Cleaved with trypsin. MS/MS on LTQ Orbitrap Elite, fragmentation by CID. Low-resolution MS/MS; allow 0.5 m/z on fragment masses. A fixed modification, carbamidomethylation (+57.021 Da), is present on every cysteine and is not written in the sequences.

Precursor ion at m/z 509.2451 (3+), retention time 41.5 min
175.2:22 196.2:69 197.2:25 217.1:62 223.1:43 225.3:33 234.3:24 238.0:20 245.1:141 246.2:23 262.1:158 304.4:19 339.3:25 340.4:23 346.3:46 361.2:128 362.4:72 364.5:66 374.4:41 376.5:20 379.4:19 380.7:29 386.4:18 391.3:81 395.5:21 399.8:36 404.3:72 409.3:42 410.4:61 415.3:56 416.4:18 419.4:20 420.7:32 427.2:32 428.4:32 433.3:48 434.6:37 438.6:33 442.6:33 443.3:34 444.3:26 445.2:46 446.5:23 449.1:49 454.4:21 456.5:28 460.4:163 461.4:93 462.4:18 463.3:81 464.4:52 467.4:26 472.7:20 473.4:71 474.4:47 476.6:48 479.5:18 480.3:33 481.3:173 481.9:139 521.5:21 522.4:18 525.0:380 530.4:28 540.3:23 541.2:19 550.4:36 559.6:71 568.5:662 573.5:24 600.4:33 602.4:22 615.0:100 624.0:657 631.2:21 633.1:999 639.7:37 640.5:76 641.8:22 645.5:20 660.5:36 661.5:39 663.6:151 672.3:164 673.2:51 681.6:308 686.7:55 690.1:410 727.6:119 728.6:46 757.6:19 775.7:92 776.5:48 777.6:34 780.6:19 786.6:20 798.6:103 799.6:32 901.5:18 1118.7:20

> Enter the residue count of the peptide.
Peptide length = 14 residues.

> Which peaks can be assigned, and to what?
234.3: a2, 245.1: b2-NH3, 262.1: b2, 364.5: y7^2+, 391.3: b3, 404.3: y4, 460.4: b4-H2O or y13^3+, 481.3: y9^2+, 525.0: y10^2+, 568.5: y11^2+, 624.0: y12-H2O^2+, 633.1: y12^2+, 640.5: y6, 690.1: y13^2+, 727.6: y7, 798.6: y8

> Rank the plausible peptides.
FNESSYASHVSAVK
Est. probability: 99%

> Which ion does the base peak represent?
The annotation at m/z 633.1 is y12^2+, which stands for the last 12 residues (ESSYASHVSAVK), charge 2+.

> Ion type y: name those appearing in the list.
y4, y6, y7, y8, y9, y10, y11, y12 and y13.